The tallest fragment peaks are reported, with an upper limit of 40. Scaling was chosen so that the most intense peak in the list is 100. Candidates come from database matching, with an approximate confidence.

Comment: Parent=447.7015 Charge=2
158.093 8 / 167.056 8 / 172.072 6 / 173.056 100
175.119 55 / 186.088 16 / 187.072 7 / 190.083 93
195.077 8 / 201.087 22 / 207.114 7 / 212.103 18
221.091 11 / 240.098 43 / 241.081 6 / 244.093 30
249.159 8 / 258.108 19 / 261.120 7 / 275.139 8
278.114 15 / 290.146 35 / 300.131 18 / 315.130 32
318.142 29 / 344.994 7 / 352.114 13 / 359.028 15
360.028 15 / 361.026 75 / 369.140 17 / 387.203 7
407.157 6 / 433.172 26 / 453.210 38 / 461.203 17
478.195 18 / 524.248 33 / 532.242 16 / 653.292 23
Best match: YGGEAVGAGN
Chance of being right: 99%
Mods: none
Formula: C37H55N11O15
Calculated mass: 893.3879 Da
Organism: Ruegeria pomeroyi
Cleavage: one end was not made by the enzyme
Residues whose order the peaks leave open: Y1-G2, G9-N10
Marked peaks: 172.07 -> y2-H2O+; 173.06 -> y2-NH3+; 186.09 -> int. GAG; 190.08 -> y2+; 221.09 -> b2+; 240.10 -> int. GEA-H2O; 244.09 -> y3-NH3+; 258.11 -> int. GEA; 261.12 -> y3+; 278.11 -> b3+; 300.13 -> y4-H2O+; 315.13 -> int. GGEA; 318.14 -> y4+; 407.16 -> b4+; 478.20 -> b5+

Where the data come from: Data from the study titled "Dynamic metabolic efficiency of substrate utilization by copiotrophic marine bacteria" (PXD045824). Species listed for the study: Alteromonas macleodii and Ruegeria pomeroyi DSS-3. Experimental condition: strain: DSS-3; material: cells; medium: acetate. The peptides result from digestion with trypsin. Instrument | Orbitrap Fusion.